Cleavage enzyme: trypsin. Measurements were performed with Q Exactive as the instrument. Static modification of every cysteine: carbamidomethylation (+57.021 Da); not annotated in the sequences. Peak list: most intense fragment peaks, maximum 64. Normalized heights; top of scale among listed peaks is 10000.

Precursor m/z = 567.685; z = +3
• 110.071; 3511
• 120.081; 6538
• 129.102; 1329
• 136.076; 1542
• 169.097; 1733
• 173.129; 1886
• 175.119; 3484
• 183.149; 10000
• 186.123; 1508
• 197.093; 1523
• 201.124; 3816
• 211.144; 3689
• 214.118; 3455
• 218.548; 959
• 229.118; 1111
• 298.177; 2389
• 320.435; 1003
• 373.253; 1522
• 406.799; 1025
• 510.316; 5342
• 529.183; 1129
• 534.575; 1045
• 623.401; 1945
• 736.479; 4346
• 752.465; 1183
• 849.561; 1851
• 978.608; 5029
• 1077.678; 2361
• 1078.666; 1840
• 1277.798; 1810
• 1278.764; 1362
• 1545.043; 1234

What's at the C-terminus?
Arginine [R].

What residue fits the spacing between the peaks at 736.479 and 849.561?
The residue mass of leucine or isoleucine (L/I) is 113.084, which matches the gap of 113.082.

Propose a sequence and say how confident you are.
{"VNPLSLVEIILHVVR": "near certain, 99%"}

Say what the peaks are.
- 110.071: immonium H
- 173.129: LS-CO internal
- 175.119: y_1
- 183.149: PL-CO internal
- 186.123: a_2
- 197.093: b_2-NH3
- 201.124: LS internal
- 211.144: PL internal
- 214.118: b_2
- 229.118: VE internal
- 298.177: PLS internal
- 373.253: y_3
- 510.316: y_4
- 623.401: y_5
- 736.479: y_6
- 849.561: y_7
- 978.608: y_8
- 1077.678: y_9
- 1078.666: b_10
- 1277.798: y_11

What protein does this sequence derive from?
26S proteasome non-ATPase regulatory subunit 13 (Psmd13, Q9WVJ2), residues 71 to 85.

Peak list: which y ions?
y1, y3, y4, y5, y6, y7, y8, y9 and y11.